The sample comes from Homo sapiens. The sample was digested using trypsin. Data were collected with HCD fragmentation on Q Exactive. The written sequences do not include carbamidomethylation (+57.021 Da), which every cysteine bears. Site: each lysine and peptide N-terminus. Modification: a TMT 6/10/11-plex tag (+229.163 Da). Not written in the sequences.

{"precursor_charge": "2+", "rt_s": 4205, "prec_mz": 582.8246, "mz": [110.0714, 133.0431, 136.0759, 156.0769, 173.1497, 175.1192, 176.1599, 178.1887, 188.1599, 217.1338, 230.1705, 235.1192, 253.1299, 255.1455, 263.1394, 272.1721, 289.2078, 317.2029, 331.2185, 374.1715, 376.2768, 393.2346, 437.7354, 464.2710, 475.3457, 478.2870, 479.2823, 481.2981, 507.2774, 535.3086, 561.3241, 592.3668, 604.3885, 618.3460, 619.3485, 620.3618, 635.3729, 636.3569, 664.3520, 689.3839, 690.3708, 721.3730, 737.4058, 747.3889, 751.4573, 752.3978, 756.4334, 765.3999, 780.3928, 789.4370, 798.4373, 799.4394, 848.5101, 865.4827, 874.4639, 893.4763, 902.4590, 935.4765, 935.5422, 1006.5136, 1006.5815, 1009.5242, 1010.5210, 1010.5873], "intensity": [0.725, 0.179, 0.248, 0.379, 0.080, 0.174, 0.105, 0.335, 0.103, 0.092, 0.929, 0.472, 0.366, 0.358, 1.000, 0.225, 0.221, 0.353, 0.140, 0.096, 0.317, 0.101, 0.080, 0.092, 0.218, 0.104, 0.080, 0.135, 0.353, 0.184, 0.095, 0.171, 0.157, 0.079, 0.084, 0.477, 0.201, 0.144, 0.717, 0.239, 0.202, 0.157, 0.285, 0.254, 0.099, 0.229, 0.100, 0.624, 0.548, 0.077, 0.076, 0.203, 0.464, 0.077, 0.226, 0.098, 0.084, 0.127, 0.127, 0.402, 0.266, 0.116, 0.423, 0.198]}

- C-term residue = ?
  Arginine (R)

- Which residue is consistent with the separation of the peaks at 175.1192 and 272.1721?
  Spacing 97.0529 -> proline (P), residue mass 97.0528.

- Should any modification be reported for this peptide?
  No, none.

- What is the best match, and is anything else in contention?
  GGYLCIPR - 98%

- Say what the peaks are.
  imm(C(cam)) at 133.0431 | imm(Y) at 136.0759 | y1 at 175.1192 | cleaved tag at 230.1705 | y2-NH3 at 255.1455 | y2 at 272.1721 | a3 at 479.2823 | b3 at 507.2774 | a4 at 592.3668 | b4 at 620.3618 | a5 at 752.3978 | b5 at 780.3928 | a6 at 865.4827 | b6 at 893.4763